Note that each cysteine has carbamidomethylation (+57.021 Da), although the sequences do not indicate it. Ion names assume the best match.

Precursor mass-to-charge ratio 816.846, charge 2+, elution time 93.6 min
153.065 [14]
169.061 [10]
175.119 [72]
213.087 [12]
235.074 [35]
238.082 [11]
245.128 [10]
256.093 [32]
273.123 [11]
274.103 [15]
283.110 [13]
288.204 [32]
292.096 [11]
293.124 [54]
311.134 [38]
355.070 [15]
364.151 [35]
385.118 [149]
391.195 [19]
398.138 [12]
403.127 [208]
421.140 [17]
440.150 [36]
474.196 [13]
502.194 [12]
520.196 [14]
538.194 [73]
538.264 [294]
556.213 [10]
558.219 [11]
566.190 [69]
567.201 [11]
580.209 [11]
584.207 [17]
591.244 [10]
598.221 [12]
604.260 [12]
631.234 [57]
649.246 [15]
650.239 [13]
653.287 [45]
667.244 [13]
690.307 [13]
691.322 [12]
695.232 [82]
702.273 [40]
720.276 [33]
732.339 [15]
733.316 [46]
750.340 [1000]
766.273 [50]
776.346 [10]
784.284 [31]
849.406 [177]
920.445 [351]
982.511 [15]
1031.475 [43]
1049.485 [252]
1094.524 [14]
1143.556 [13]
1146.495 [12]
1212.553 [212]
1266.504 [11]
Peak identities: 169.061 is b2-18, 175.119 is y1, 213.087 is internal-PD, 235.074 is internal-SM[+15.9949], 256.093 is b3-18, 274.103 is b3, 292.096 is internal-GSM[+15.9949], 364.151 is internal-YEA, 391.195 is y3, 398.138 is internal-SM[+15.9949]Y, 403.127 is b4-18, 421.140 is b4, 440.150 is internal-M[+15.9949]YE, 538.264 is y4, 566.190 is b5-18, 584.207 is b5, 649.246 is b6-64, 653.287 is y5, 695.232 is b6-18, 732.339 is y6-18, 733.316 is y6-17, 750.340 is y6, 766.273 is b7-18, 784.284 is b7, 849.406 is y7, 920.445 is y8, 1031.475 is y9-18, 1049.485 is y9, 1212.553 is y10
Candidates:
1. EGSM[+15.9949]YEAVPDFSER	0.99
Formula: C69H101N17O27S; Monoisotopic mass: 1631.6774 Da; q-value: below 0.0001; Order not fixed by the main ion series: E1-S3, S12-E13

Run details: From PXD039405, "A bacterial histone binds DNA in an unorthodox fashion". The sample: organism: Bdellovibrio bacteriovorus; material: cells; extract: whole cell extract; method: Q Exactive, HCD, 120 min gradient. The peptides come from proteins digested with trypsin. Fragmented by HCD.